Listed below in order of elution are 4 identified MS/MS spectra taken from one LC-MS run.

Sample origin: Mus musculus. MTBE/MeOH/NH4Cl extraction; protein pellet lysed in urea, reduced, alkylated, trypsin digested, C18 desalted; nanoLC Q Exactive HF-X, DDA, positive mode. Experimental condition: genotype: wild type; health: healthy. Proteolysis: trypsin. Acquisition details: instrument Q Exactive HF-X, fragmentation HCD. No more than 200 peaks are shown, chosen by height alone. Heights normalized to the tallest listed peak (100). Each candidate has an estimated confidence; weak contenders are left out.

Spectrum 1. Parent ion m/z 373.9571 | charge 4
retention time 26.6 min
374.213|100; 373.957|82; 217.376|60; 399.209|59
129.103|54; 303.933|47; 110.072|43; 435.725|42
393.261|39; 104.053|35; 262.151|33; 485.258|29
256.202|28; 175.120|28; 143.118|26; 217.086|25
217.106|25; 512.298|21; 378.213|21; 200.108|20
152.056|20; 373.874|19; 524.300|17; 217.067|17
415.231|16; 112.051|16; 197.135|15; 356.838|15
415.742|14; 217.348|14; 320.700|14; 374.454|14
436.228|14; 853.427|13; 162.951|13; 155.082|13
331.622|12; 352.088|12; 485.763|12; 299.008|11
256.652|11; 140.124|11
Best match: LK[Methyl]HMVDDKIHSR (0.85); or something unlisted (0.15)
Mods: methylation on K2
Intensity explained: 51%
Backbone bonds with an ion: 10 of 11
Precursor neutral mass: 1491.799 Da
Labelled peaks: {"373.957": "parent^4", "399.209": "y3", "110.072": "H immonium", "435.725": "y7^2", "393.261": "b3", "104.053": "M immonium", "262.151": "y2", "485.258": "y8^2", "256.202": "b2", "175.120": "y1", "512.298": "y4", "378.213": "y6^2", "200.108": "y3^2", "524.300": "b4", "197.135": "b3^2", "320.700": "y5^2", "436.228": "y7^2+i", "853.427": "b7", "485.763": "y8^2+i", "256.652": "y4^2"}

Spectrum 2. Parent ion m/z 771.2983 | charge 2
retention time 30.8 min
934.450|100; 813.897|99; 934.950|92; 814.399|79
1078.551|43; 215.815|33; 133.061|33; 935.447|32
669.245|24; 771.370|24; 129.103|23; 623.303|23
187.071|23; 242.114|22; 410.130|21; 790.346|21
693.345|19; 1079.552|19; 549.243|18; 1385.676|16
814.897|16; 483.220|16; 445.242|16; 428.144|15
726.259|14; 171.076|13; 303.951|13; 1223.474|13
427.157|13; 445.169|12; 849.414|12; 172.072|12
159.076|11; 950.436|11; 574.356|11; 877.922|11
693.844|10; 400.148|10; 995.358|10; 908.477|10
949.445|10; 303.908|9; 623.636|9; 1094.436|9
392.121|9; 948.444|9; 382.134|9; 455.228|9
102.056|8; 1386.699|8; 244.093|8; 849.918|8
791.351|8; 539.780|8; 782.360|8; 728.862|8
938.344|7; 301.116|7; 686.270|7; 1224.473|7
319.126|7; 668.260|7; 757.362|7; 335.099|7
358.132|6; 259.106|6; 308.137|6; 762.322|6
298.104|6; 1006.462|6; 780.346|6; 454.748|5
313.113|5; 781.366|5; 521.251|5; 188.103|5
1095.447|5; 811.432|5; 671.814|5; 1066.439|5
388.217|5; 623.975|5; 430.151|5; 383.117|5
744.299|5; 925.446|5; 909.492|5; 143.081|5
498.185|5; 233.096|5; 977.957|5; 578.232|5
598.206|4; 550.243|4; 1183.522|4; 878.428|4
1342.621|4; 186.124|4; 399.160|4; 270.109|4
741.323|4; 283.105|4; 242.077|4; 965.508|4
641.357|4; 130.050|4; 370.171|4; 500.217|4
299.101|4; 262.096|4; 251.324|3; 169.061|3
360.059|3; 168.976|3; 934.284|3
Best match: HADNC[Carbamidomethyl]AGPDGVEGEN (0.90)
Mods: carbamidomethylation on C5
Intensity explained: 12%
Backbone bonds with an ion: 8 of 14
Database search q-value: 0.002
Precursor neutral mass: 1540.582 Da
Labelled peaks: {"133.061": "y1", "669.245": "b6", "726.259": "b7", "1223.474": "b12", "995.358": "b10", "1094.436": "b11", "102.056": "E immonium", "244.093": "y2-H2O", "938.344": "b9", "301.116": "y3-H2O", "1224.473": "b12+i", "319.126": "y3", "1095.447": "b11+i", "1066.439": "a11", "430.151": "y4-H2O", "498.185": "b10^2", "598.206": "b5"}

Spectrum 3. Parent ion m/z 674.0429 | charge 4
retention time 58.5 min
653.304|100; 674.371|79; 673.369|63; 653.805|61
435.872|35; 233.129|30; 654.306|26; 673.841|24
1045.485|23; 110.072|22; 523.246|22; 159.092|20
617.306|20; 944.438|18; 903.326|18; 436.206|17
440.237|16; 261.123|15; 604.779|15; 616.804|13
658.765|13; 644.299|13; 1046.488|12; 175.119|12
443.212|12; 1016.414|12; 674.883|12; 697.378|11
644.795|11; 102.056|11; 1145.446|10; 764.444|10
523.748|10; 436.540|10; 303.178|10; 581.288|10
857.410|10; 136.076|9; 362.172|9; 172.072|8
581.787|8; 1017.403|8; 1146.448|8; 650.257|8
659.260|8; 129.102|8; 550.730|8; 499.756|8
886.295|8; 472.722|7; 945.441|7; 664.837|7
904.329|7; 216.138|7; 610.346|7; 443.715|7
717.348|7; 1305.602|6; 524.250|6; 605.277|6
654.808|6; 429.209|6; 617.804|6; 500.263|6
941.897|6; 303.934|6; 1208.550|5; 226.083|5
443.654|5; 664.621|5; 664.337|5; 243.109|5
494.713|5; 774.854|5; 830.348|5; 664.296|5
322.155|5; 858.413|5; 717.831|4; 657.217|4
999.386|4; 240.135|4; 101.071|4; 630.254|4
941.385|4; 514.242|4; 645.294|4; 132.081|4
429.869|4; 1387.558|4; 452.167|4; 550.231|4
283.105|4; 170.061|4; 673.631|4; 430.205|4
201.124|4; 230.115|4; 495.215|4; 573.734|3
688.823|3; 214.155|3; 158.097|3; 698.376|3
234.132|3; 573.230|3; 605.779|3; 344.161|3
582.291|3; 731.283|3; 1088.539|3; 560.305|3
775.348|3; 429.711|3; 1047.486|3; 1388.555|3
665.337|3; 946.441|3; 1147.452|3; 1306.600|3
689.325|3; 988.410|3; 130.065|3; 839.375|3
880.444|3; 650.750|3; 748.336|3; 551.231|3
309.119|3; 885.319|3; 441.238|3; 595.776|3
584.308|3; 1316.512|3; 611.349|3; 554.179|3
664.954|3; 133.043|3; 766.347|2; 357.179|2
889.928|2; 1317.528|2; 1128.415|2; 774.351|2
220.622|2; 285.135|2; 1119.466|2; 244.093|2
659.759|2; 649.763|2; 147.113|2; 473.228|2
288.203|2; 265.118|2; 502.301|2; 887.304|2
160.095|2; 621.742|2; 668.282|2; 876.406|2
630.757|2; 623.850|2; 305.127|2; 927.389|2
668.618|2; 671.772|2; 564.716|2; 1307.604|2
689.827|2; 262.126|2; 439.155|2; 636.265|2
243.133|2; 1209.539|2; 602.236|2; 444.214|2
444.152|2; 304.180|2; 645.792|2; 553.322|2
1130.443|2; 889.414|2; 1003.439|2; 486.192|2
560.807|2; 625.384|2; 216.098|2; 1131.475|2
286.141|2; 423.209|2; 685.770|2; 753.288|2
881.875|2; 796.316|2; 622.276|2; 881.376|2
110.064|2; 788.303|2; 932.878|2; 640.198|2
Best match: WYDHEGDIENGAPYTSC[Carbamidomethyl]SGIHQR via the M+1 peak (0.99)
Mods: carbamidomethylation on C17
Intensity explained: 60%
Backbone bonds with an ion: 19 of 22
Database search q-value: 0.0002
Precursor neutral mass: 2692.142 Da (M+1 peak)
Labelled peaks: {"653.304": "y11^2", "653.805": "y11^2+i", "435.872": "y11^3", "233.129": "y6^3", "654.306": "y11^2+2i", "1045.485": "y9", "110.072": "H immonium", "523.246": "y9^2", "159.092": "W immonium", "944.438": "y8", "903.326": "b7", "436.206": "y11^3+i", "440.237": "y3", "261.123": "internal PY", "604.779": "y10^2", "658.765": "b11^2", "644.299": "y11-H2O^2", "1046.488": "y9+i", "175.119": "y1", "1016.414": "b8", "697.378": "y6", "644.795": "y11-H2O^2+i", "102.056": "E immonium", "1145.446": "b9", "523.748": "y9^2+i", "436.540": "y11^3+2i", "303.178": "y2", "857.410": "y7", "136.076": "Y immonium", "362.172": "internal PYT", "172.072": "internal NG", "1146.448": "b9+i", "650.257": "b11-NH3^2", "472.722": "y8^2", "945.441": "y8+i", "904.329": "b7+i", "610.346": "y5", "1305.602": "y11", "524.250": "y9^2+2i", "605.277": "y10^2+i", "654.808": "y11^2+3i", "429.209": "y7^2", "1208.550": "y10", "226.083": "internal EN-H2O", "243.109": "internal NGA", "774.854": "y14^2+i", "322.155": "a2", "858.413": "y7+i", "101.071": "Q immonium", "630.254": "b10^2", "514.242": "y9-H2O^2", "645.294": "y11-H2O^2+2i", "1387.558": "b12", "452.167": "b7^2", "573.734": "b9^2+i", "688.823": "y12^2", "698.376": "y6+i", "573.230": "b9^2", "605.779": "y10^2+2i", "344.161": "internal PYT-H2O", "731.283": "b5", "429.711": "y7^2+i", "1047.486": "y9+2i", "1388.555": "b12+i", "946.441": "y8+2i", "1147.452": "b9+2i", "1306.600": "y11+i", "689.325": "y12^2+i", "885.319": "b7-H2O", "441.238": "y3+i", "595.776": "y10-H2O^2", "1316.512": "b11", "611.349": "y5+i", "133.043": "C(cam) immonium", "357.179": "internal IEN", "774.351": "y14^2", "220.622": "y3^2", "244.093": "internal EN", "649.763": "b11-H2O^2", "473.228": "y8^2+i", "265.118": "internal YT", "160.095": "W immonium+i", "621.742": "b10-NH3^2", "630.757": "b10^2+i", "1307.604": "y11+2i", "689.827": "y12^2+2i", "262.126": "internal PY+i", "439.155": "internal DHEG", "243.133": "internal IE", "602.236": "b4", "304.180": "y2+i", "645.792": "y11-H2O^2+3i", "553.322": "y4", "216.098": "internal EN-CO", "286.141": "internal GDI", "423.209": "y3-NH3", "685.770": "b12-NH3^2", "788.303": "b6"}

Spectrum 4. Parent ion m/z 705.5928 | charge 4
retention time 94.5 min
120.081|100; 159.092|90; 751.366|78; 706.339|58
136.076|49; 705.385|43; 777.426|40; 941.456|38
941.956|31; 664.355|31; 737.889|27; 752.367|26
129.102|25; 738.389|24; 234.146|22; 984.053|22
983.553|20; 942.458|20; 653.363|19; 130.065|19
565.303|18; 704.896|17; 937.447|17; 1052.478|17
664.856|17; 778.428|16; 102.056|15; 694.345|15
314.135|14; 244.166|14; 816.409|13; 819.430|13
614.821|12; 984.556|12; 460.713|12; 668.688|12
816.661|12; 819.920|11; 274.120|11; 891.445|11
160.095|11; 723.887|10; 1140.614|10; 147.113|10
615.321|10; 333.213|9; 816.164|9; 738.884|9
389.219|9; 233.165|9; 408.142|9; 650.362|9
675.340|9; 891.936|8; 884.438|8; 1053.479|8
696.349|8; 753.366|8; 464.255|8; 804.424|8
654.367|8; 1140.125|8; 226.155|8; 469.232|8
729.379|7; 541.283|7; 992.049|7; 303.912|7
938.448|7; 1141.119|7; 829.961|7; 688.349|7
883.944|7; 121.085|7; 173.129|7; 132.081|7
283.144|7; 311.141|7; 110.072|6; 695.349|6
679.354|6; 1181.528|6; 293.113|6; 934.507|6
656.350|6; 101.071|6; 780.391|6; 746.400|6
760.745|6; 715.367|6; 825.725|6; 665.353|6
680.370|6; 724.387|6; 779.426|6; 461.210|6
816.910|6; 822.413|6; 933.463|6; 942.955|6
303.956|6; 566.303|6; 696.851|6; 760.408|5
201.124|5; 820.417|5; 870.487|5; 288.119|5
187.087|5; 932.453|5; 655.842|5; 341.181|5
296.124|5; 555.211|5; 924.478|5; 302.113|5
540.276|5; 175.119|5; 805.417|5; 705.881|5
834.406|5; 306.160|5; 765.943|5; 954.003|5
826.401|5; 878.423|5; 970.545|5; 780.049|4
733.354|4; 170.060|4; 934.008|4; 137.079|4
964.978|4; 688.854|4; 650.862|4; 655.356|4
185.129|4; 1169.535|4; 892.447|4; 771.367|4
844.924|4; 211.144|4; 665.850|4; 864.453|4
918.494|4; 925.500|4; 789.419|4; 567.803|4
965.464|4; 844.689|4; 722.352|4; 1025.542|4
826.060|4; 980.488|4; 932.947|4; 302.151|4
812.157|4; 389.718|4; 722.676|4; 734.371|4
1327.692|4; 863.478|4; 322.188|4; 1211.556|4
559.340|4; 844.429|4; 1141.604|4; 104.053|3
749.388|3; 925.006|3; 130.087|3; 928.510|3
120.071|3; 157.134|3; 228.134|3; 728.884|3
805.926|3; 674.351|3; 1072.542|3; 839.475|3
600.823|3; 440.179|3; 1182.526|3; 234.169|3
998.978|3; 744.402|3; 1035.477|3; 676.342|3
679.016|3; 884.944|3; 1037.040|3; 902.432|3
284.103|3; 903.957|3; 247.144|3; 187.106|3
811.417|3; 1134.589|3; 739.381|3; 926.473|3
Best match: KPDQAIKGDQFVFYEDWGETMVSK via the M+1 peak (0.99)
Mods: none
Intensity explained: 54%
Backbone bonds with an ion: 18 of 23
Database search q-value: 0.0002
Precursor neutral mass: 2818.342 Da (M+1 peak)
Labelled peaks: {"120.081": "F immonium", "159.092": "W immonium", "751.366": "y7", "136.076": "Y immonium", "941.456": "b16^2", "941.956": "b16^2+i", "664.355": "b12^2", "737.889": "b13^2", "752.367": "y7+i", "129.102": "y1-H2O", "738.389": "b13^2+i", "234.146": "y2", "942.458": "b16^2+2i", "653.363": "b6", "565.303": "y5", "937.447": "y8", "1052.478": "y9", "664.856": "b12^2+i", "102.056": "E immonium", "694.345": "y6", "819.430": "b14^2", "614.821": "b11^2", "460.713": "y8-NH3^2", "274.120": "internal DW-CO", "160.095": "W immonium+i", "147.113": "y1", "615.321": "b11^2+i", "333.213": "y3", "738.884": "b13^2+2i", "408.142": "internal YED", "1053.479": "y9+i", "753.366": "y7+2i", "464.255": "y4", "654.367": "b6+i", "226.155": "b2", "729.379": "b13-NH3^2", "541.283": "b10^2", "938.448": "y8+i", "883.944": "b15^2", "121.085": "F immonium+i", "283.144": "internal FY-CO", "311.141": "internal FY", "695.349": "y6+i", "1181.528": "y10", "293.113": "internal YE", "101.071": "Q immonium", "665.353": "b12^2+2i", "461.210": "internal ETMV", "942.955": "b16^2+3i", "566.303": "y5+i", "288.119": "internal GET", "932.453": "b16-H2O^2", "655.842": "b12-NH3^2", "341.181": "b3", "555.211": "internal FYED", "302.113": "internal DW", "540.276": "b5", "733.354": "y7-H2O", "137.079": "Y immonium+i", "655.356": "b12-H2O^2", "185.129": "internal AI", "1169.535": "b20-NH3^2", "665.850": "b12^2+3i", "932.947": "b16-H2O^2+i", "722.676": "y18^3", "1327.692": "b12", "104.053": "M immonium", "130.087": "y1-NH3", "157.134": "internal AI-CO", "728.884": "b13-H2O^2", "440.179": "internal FYE", "1182.526": "y10+i", "247.144": "internal FV", "187.106": "internal VS", "739.381": "b13^2+3i"}